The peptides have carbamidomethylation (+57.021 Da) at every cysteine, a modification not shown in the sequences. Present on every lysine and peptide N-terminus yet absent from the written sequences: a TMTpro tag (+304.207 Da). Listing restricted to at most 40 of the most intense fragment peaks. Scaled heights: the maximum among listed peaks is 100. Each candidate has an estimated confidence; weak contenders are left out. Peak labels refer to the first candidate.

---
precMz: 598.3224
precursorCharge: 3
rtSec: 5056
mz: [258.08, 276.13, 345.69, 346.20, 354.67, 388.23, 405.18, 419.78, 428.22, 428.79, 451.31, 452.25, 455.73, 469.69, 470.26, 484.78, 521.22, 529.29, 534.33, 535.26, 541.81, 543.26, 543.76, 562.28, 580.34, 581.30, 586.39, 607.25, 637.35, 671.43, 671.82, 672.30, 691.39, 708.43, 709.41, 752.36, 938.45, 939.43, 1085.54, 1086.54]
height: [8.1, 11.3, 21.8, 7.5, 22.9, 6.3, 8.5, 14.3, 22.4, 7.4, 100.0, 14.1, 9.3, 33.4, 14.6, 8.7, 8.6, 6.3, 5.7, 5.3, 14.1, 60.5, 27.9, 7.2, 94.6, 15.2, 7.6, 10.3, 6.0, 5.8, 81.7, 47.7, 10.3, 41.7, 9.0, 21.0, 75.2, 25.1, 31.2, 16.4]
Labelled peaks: 354.67 y3^2, 405.18 a1, 428.22 y4^2, 451.31 y1, 452.25 y1+i, 469.69 b5^2, 521.22 y5^2, 534.33 b6-H2O^2, 543.26 b6^2, 562.28 y2-H2O, 580.34 y2, 581.30 y2+i, 607.25 b7^2, 637.35 b3, 671.82 b8^2, 691.39 y3-NH3, 708.43 y3, 709.41 y3+i, 752.36 b4, 938.45 b5, 939.43 b5+i, 1085.54 b6, 1086.54 b6+i
Call: QGFDWFQEK (prob. 99%)
PTMs: only the fixed ones
Molecular formula: C72[13C]14H123N15[15N]4O22
Calculated mass: 1791.9441 Da
Precursor mass error: +0.7 ppm
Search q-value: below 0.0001
Stretches of unproven order: Q1-F3

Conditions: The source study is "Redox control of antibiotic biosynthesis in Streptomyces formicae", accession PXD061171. This one is from Streptomyces formicae. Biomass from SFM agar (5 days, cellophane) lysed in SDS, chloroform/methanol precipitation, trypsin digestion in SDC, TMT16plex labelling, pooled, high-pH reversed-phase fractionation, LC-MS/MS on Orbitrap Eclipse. The protein sample was treated with trypsin for digestion. The measurements used Orbitrap Eclipse as the mass spectrometer and CID for fragmentation. Fragment masses are of low resolution, good to about 0.5 m/z.